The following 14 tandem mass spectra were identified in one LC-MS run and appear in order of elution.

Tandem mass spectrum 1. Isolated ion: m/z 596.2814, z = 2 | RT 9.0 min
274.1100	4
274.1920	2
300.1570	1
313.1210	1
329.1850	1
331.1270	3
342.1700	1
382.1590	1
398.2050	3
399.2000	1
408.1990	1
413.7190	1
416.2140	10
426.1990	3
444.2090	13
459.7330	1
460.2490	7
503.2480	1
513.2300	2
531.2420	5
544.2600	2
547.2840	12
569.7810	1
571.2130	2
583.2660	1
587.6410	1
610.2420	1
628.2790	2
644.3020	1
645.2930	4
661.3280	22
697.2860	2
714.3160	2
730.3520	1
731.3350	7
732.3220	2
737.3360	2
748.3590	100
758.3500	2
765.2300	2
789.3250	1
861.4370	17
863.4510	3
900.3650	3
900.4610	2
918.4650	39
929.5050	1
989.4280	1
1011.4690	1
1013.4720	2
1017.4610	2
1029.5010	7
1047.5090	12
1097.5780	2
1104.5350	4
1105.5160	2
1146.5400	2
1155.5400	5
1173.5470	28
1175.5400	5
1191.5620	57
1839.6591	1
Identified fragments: 274.1920 -> y(2), 300.1570 -> internal-EGL, 331.1270 -> b(4), 416.2140 -> a(5), 426.1990 -> b(5)-H2O, 444.2090 -> b(5), 459.7330 -> y(9)(2+), 460.2490 -> y(4), 503.2480 -> a(6), 513.2300 -> b(6)-H2O, 531.2420 -> b(6), 544.2600 -> y(11)-NH3(2+), 547.2840 -> y(5), 644.3020 -> y(6)-NH3, 645.2930 -> b(7), 661.3280 -> y(6), 714.3160 -> b(8)-H2O, 730.3520 -> y(7)-H2O, 731.3350 -> y(7)-NH3, 732.3220 -> b(8), 748.3590 -> y(7), 789.3250 -> b(9), 861.4370 -> y(8), 900.3650 -> b(10)-H2O, 900.4610 -> y(9)-H2O, 918.4650 -> y(9), 1017.4610 -> b(11), 1029.5010 -> y(10)-H2O, 1047.5090 -> y(10), 1104.5350 -> y(11), 1191.5620 -> precursor
Ranking:
- SGEGLSNSGEVR: 99%
Calculated mass: 1190.5527 Da
Measured neutral mass: 1190.548 Da

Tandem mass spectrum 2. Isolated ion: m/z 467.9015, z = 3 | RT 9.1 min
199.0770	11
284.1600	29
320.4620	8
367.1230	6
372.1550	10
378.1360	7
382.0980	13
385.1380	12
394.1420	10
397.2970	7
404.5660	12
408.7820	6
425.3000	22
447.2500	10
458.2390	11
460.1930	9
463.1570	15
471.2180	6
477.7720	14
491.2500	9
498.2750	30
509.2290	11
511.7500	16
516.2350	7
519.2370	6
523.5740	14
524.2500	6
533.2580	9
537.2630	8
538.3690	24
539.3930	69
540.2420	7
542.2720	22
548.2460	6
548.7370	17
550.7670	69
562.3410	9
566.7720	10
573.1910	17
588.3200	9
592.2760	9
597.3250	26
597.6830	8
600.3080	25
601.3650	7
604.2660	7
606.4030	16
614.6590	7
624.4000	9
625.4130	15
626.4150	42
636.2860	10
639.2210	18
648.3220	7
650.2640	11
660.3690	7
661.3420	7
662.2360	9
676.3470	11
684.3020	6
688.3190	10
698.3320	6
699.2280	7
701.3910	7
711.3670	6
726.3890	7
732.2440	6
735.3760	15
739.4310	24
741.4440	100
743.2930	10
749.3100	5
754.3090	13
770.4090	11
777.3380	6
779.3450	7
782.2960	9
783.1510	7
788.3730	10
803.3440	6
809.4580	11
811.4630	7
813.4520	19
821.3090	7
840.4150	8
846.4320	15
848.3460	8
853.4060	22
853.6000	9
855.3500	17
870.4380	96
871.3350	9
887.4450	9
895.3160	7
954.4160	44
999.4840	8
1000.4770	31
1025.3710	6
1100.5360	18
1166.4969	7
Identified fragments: 284.1600 -> b(3)-H2O, 491.2500 -> y(9)-H2O(2+), 498.2750 -> y(4), 550.7670 -> y(10)(2+), 600.3080 -> y(11)(2+), 726.3890 -> y(6), 853.4060 -> y(8)-NH3, 870.4380 -> y(8), 999.4840 -> y(9), 1100.5360 -> y(10)
Ranking:
- TTVTEGSEVHDVK: 99%
Calculated mass: 1400.6783 Da
Measured neutral mass: 1400.683 Da

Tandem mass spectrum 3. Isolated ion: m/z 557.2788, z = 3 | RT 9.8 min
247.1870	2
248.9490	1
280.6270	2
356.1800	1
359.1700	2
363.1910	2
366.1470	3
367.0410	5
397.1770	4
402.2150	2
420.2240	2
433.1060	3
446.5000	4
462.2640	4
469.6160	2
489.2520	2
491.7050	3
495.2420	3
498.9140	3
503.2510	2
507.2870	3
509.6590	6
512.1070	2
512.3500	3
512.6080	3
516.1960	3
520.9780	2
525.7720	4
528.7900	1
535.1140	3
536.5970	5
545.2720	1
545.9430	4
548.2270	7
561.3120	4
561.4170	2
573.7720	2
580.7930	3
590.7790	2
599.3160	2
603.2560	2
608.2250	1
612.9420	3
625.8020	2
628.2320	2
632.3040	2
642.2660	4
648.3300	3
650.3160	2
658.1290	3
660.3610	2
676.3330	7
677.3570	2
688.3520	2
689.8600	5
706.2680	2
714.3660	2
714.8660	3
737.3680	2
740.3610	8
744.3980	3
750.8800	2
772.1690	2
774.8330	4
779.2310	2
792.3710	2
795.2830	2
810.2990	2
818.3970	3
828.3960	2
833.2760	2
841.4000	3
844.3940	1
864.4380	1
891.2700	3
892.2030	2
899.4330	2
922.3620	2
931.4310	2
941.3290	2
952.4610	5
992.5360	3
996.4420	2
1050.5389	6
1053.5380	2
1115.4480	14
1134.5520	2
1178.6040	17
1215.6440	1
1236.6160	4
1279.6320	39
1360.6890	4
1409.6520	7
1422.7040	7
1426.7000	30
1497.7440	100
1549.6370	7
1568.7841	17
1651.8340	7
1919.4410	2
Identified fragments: 363.1910 -> y(3), 462.2640 -> y(4), 525.7720 -> y(9)(2+), 580.7930 -> y(10)-H2O(2+), 599.3160 -> y(5), 740.3610 -> y(13)-H2O(2+), 864.4380 -> y(7), 1050.5389 -> y(9), 1178.6040 -> y(10), 1279.6320 -> y(11), 1422.7040 -> b(13), 1426.7000 -> y(12), 1497.7440 -> y(13), 1568.7841 -> y(14)
Ranking:
- TAAFTQVSQHHVDTK: 99%
Calculated mass: 1668.8220 Da
Measured neutral mass: 1668.815 Da

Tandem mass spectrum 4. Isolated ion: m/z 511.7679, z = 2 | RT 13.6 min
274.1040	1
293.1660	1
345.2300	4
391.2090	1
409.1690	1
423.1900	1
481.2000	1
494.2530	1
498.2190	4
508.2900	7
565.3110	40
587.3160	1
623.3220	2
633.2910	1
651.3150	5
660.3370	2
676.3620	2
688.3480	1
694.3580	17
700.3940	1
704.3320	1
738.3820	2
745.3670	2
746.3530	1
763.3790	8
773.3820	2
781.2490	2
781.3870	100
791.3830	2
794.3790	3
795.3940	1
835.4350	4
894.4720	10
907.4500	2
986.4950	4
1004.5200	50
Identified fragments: 274.1040 -> internal-SEG, 345.2300 -> y(3), 498.2190 -> b(5)-NH3, 508.2900 -> y(4), 565.3110 -> y(5), 694.3580 -> y(6), 763.3790 -> y(7)-H2O, 773.3820 -> b(7)-H2O, 781.3870 -> y(7), 894.4720 -> y(8)
Ranking:
- QISEGYIGR: 99%
Calculated mass: 1021.5193 Da
Protein match: Luminal-binding protein (L914_04062, W2LNS6)
Measured neutral mass: 1021.521 Da

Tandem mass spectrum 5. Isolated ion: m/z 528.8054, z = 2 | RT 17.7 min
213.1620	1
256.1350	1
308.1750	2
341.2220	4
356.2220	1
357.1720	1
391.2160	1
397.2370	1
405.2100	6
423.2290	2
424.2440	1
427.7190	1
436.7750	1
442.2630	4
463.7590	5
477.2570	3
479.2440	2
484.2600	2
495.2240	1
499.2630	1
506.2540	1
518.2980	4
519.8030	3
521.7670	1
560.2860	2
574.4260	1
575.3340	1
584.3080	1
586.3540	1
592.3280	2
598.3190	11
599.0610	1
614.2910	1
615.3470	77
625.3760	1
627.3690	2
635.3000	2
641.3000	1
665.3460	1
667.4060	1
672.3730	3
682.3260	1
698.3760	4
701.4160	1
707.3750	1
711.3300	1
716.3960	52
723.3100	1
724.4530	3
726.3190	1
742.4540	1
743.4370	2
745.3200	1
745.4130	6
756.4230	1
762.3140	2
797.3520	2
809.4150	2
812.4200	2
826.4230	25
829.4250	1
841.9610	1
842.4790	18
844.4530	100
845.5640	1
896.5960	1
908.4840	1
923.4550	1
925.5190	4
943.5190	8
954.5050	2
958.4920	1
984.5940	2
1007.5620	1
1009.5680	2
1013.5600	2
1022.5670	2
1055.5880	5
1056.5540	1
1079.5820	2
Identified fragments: 213.1620 -> b(2), 308.1750 -> y(5)(2+), 341.2220 -> b(3), 405.2100 -> y(3), 442.2630 -> b(4), 463.7590 -> y(8)-NH3(2+), 518.2980 -> y(4), 519.8030 -> precursor-H2O(2+), 598.3190 -> y(5)-NH3, 615.3470 -> y(5), 698.3760 -> y(6)-H2O, 716.3960 -> y(6), 844.4530 -> y(7), 925.5190 -> y(8)-H2O, 943.5190 -> y(8)
Ranking:
- LVQTPLTER: 99%
Calculated mass: 1055.5975 Da
Measured neutral mass: 1055.596 Da

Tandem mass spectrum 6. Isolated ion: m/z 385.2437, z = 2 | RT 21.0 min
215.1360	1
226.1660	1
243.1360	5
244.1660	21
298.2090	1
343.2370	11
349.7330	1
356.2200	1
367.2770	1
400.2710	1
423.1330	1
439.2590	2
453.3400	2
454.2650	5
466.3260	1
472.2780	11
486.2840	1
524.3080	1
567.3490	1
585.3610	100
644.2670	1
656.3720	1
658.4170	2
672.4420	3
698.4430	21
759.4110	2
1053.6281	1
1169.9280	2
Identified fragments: 243.1360 -> internal-LE, 244.1660 -> y(2), 298.2090 -> b(3), 343.2370 -> y(3), 356.2200 -> internal-LLE, 439.2590 -> internal-LEVP, 454.2650 -> y(4)-H2O, 472.2780 -> y(4), 567.3490 -> y(5)-H2O, 585.3610 -> y(5), 698.4430 -> y(6)
Ranking:
- ALLEVPK: 99%
Calculated mass: 768.4745 Da
Measured neutral mass: 768.473 Da

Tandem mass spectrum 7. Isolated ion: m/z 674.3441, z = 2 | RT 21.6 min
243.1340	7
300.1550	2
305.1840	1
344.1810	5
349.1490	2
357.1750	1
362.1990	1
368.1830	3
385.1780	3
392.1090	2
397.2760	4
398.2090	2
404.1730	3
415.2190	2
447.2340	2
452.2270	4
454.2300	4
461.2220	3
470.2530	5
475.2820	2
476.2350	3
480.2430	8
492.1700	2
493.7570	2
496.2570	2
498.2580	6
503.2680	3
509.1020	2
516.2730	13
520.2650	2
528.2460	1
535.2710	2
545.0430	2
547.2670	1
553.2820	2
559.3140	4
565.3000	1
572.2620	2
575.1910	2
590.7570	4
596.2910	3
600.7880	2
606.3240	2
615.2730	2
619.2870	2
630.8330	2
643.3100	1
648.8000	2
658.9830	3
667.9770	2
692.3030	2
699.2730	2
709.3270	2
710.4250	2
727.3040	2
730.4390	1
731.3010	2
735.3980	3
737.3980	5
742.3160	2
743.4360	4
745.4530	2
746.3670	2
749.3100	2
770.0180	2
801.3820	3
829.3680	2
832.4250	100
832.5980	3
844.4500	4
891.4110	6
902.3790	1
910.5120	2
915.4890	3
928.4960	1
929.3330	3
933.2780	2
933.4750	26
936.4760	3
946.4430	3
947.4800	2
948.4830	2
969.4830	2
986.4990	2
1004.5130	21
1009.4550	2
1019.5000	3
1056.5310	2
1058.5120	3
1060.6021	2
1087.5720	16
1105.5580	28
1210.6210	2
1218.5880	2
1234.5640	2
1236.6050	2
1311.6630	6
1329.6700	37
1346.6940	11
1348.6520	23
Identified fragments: 243.1340 -> b(2), 305.1840 -> y(3), 344.1810 -> b(3), 362.1990 -> y(4), 368.1830 -> y(7)(2+), 415.2190 -> b(4), 475.2820 -> y(5), 493.7570 -> y(10)-H2O(2+), 498.2580 -> b(5)-H2O, 516.2730 -> b(5), 528.2460 -> internal-PEMLG, 553.2820 -> y(11)(2+), 606.3240 -> y(6), 832.4250 -> y(8), 933.4750 -> y(9), 986.4990 -> b(9), 1004.5130 -> y(10), 1105.5580 -> y(11)
Ranking:
- LETATPEMLGSAK: 99%
Calculated mass: 1346.6752 Da
Measured neutral mass: 1346.674 Da

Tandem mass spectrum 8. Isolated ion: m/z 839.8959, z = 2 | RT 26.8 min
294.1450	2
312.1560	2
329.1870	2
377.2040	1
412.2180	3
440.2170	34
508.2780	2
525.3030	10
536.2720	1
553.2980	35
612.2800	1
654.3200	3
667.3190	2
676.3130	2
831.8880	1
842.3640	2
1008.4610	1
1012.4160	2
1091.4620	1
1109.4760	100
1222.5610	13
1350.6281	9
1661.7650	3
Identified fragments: 312.1560 -> b(3)-NH3, 329.1870 -> b(3), 377.2040 -> y(3), 440.2170 -> b(4)-NH3, 553.2980 -> b(5)-NH3, 654.3200 -> y(6), 1008.4610 -> b(9)-NH3, 1012.4160 -> y(9), 1091.4620 -> y(10)-H2O, 1109.4760 -> y(10), 1222.5610 -> y(11), 1350.6281 -> y(12)
Ranking:
- QTVQIPDNEGGYTEK: 90%
Calculated mass: 1677.7846 Da
Measured neutral mass: 1677.777 Da

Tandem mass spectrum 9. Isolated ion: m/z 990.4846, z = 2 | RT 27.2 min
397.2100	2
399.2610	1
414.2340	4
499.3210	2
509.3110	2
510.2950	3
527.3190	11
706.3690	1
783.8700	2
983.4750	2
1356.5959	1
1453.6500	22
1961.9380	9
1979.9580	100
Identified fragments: 397.2100 -> b(4)-NH3, 399.2610 -> internal-TIAI, 414.2340 -> b(4), 499.3210 -> a(5), 509.3110 -> b(5)-H2O, 510.2950 -> b(5)-NH3, 527.3190 -> b(5), 706.3690 -> y(6), 783.8700 -> y(14)(2+), 983.4750 -> y(9), 1356.5959 -> y(12), 1453.6500 -> y(13), 1979.9580 -> precursor
Ranking:
- QTIAIPDEEGGYTTTEVR: 90%
Calculated mass: 1978.9484 Da
Measured neutral mass: 1978.955 Da

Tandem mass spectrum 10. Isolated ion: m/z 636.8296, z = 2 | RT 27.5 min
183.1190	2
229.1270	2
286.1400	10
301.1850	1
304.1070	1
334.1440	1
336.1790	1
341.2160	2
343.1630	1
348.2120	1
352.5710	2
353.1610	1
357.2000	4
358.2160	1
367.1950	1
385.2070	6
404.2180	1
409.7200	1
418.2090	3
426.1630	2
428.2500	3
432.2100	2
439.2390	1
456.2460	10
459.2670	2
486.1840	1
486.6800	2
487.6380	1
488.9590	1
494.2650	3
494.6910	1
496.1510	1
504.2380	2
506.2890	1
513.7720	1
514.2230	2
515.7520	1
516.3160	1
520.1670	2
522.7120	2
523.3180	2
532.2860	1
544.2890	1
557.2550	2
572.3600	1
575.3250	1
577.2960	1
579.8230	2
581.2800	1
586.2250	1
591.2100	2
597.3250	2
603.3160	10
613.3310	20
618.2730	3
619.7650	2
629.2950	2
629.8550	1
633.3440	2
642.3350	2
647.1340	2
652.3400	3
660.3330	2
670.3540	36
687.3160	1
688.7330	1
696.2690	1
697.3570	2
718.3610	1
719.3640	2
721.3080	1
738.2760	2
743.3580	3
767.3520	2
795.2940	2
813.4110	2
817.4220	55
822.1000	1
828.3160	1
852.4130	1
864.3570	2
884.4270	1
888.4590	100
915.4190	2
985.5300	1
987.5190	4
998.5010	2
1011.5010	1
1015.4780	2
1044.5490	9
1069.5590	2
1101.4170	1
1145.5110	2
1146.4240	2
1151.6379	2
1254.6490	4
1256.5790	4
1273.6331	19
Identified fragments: 286.1400 -> b(3), 301.1850 -> y(3), 341.2160 -> internal-LGVA, 367.1950 -> b(4)-H2O, 385.2070 -> b(4), 428.2500 -> a(5), 456.2460 -> b(5), 494.2650 -> y(11)(2+), 513.7720 -> y(12)-H2O(2+), 603.3160 -> b(6), 613.3310 -> y(7), 642.3350 -> b(7)-H2O, 652.3400 -> y(8)-H2O, 660.3330 -> b(7), 670.3540 -> y(8), 817.4220 -> y(9), 888.4590 -> y(10), 987.5190 -> y(11), 1011.5010 -> b(12)-H2O, 1044.5490 -> y(12)
Ranking:
- DLGVAFGPGGTGPK: 99%
Calculated mass: 1271.6510 Da
Measured neutral mass: 1271.645 Da

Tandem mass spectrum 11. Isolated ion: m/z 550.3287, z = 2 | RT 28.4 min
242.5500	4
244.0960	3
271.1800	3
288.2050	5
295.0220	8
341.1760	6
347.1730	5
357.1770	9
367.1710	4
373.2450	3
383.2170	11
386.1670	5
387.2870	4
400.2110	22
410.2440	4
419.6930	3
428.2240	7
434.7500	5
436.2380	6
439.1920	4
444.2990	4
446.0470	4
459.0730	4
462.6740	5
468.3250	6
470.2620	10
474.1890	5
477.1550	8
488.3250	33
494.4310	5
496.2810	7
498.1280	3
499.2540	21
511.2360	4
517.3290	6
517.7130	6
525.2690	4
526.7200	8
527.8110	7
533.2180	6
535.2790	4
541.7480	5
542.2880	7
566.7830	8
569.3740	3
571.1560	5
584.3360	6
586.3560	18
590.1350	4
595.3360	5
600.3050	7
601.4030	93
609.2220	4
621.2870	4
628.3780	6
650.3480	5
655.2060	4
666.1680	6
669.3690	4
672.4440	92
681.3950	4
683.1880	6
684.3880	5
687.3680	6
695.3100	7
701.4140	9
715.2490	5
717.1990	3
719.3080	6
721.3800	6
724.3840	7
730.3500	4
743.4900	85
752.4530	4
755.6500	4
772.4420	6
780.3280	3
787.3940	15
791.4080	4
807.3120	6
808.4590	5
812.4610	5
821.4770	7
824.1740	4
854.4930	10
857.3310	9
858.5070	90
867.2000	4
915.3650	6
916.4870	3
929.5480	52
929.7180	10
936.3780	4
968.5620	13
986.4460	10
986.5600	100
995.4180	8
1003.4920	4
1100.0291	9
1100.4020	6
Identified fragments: 244.0960 -> internal-GAD, 271.1800 -> y(2)-NH3, 288.2050 -> y(2), 357.1770 -> b(4), 428.2240 -> b(5), 488.3250 -> y(4), 499.2540 -> b(6), 601.4030 -> y(5), 672.4440 -> y(6), 743.4900 -> y(7), 812.4610 -> b(9), 858.5070 -> y(8), 929.5480 -> y(9), 968.5620 -> y(10)-H2O, 986.5600 -> y(10)
Ranking:
- LGADAAITVLR: 99%
Calculated mass: 1098.6397 Da
Measured neutral mass: 1098.643 Da

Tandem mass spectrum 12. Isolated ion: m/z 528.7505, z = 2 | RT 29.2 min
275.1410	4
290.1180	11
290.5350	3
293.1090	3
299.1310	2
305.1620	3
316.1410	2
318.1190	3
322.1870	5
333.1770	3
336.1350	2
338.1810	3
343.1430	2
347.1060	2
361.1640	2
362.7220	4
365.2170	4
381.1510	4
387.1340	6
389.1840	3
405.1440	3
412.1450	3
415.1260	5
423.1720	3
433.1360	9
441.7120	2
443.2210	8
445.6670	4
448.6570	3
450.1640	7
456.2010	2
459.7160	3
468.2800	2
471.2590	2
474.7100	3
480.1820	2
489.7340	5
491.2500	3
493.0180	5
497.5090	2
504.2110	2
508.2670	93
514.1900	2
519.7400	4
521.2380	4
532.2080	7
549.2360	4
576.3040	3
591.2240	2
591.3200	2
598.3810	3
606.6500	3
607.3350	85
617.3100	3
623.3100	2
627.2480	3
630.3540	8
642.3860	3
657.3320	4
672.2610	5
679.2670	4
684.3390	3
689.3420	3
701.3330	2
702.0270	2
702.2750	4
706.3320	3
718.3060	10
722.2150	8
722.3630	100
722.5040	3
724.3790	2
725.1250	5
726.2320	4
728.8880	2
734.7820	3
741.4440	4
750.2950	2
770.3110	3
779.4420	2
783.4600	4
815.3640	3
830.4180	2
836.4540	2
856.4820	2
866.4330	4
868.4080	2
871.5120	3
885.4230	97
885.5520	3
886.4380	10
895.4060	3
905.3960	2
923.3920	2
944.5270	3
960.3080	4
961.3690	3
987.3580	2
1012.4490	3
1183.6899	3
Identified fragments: 305.1620 -> y(2)-NH3, 322.1870 -> y(2), 433.1360 -> b(4)-NH3, 443.2210 -> y(6)(2+), 450.1640 -> b(4), 508.2670 -> y(3), 519.7400 -> precursor-H2O(2+), 521.2380 -> a(5), 532.2080 -> b(5)-NH3, 549.2360 -> b(5), 607.3350 -> y(4), 722.3630 -> y(5), 868.4080 -> y(6)-NH3, 885.4230 -> y(6)
Ranking:
- GNYDVWFR: 99%
Calculated mass: 1055.4825 Da
Protein match: Chloride channel protein (L914_20857, W2M7Q6)
Measured neutral mass: 1055.486 Da

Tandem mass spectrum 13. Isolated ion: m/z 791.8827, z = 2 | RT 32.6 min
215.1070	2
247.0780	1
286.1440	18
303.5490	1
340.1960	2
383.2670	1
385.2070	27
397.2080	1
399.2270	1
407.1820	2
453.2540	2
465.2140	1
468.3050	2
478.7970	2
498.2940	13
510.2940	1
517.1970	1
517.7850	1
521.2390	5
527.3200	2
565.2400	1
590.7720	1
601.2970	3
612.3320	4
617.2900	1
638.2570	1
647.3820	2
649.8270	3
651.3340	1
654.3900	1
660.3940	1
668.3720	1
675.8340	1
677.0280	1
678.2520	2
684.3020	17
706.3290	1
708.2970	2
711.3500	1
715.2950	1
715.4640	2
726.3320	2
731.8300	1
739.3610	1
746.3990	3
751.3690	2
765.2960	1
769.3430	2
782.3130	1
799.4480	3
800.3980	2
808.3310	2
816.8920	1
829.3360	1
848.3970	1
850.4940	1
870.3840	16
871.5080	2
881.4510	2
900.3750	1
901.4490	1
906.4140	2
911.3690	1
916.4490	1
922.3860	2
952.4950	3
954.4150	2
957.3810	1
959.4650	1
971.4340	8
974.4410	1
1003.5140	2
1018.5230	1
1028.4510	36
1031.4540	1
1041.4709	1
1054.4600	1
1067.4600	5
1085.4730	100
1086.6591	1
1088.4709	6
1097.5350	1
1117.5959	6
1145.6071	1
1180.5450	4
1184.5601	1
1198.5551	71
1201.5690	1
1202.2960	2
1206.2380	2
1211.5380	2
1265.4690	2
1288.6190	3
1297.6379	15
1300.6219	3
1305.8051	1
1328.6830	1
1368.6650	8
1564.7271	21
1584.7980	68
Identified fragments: 286.1440 -> b(3), 383.2670 -> internal-VAVI, 385.2070 -> b(4), 498.2940 -> b(5), 521.2390 -> y(5), 590.7720 -> y(11)-H2O(2+), 612.3320 -> b(7), 675.8340 -> y(13)-H2O(2+), 684.3020 -> y(6), 870.3840 -> y(7), 881.4510 -> b(9)-H2O, 954.4150 -> y(8)-NH3, 971.4340 -> y(8), 1028.4510 -> y(9), 1067.4600 -> y(10)-H2O, 1085.4730 -> y(10), 1180.5450 -> y(11)-H2O, 1198.5551 -> y(11), 1297.6379 -> y(12), 1368.6650 -> y(13)
Ranking:
- DVAVIGGTWYGGEMK: 99%
Calculated mass: 1581.7497 Da
Measured neutral mass: 1581.751 Da

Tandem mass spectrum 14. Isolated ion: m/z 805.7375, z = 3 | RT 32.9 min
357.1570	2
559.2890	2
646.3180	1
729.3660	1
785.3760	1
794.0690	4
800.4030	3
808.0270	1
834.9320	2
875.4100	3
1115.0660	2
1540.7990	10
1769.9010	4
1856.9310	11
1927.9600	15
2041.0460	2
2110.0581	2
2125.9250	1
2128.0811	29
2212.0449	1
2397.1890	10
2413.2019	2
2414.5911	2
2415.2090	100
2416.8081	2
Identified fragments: 357.1570 -> b(3)-H2O, 559.2890 -> b(5), 646.3180 -> b(6), 729.3660 -> b(7)-H2O, 834.9320 -> y(14)(2+), 875.4100 -> b(8), 1115.0660 -> y(20)(2+), 1540.7990 -> y(13), 1769.9010 -> y(15), 1856.9310 -> y(16), 1927.9600 -> y(17), 2041.0460 -> y(18), 2110.0581 -> y(19)-H2O, 2128.0811 -> y(19), 2415.2090 -> precursor
Ranking:
- WTSIASTQPVGTTTFEHWPIR: 90%
Calculated mass: 2414.2019 Da
Measured neutral mass: 2414.191 Da

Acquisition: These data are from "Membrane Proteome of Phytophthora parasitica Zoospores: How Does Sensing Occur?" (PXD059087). Species of origin: Phytophthora nicotianae. The sample: material: zoospore cell body membrane fraction; time: zoospore stage; medium: V8 liquid medium, then 2% water agar for 7 days, zoospores released in water; extract: membrane-enriched (Mem-PER), SDS-PAGE gel band in-gel tryptic digest. Protease for the digest: trypsin. The spectra were recorded on timsTOF Pro.